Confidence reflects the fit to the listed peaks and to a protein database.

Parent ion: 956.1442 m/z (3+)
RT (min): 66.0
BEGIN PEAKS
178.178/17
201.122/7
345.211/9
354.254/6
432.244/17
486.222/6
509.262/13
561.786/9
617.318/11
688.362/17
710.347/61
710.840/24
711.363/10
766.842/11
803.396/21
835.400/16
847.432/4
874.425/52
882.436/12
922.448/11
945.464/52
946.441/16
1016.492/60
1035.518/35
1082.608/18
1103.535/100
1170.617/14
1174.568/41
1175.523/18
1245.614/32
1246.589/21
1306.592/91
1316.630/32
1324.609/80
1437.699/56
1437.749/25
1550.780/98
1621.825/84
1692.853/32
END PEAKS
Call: PPNAQAGAQSISDSLIAAASAAADAGQSPTK 99%
Matched intensity: 77%
Cleavages seen: 17 of 30
Observed mass: 2865.411 Da
Order not fixed by the main ion series: P1-Q9, S12-S14, G26-Q27, P29-K31
Assignments:
- y3, 345.21
- y4, 432.24
- y6, 617.32
- y7, 688.36
- y8, 803.40
- y9, 874.43
- y10, 945.46
- y11, 1016.49
- y12, 1103.54
- y13, 1174.57
- y14, 1245.61
- y15, 1316.63
- b9, 835.40
- b10, 922.45
- b11, 1035.52
- b14, 1324.61
- b15, 1437.70
- b16, 1550.78
- b17, 1621.83
- b18, 1692.85
- b14-H2O, 1306.59
- internal-SI, 201.12

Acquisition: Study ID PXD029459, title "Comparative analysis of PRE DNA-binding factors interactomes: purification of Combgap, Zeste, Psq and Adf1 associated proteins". The sample was taken from Drosophila melanogaster. The sample: strain: S2 cells; material: nuclear extract; extract: immunoprecipitation eluate. The proteins had been digested by trypsin. The instrument was Orbitrap Fusion Lumos.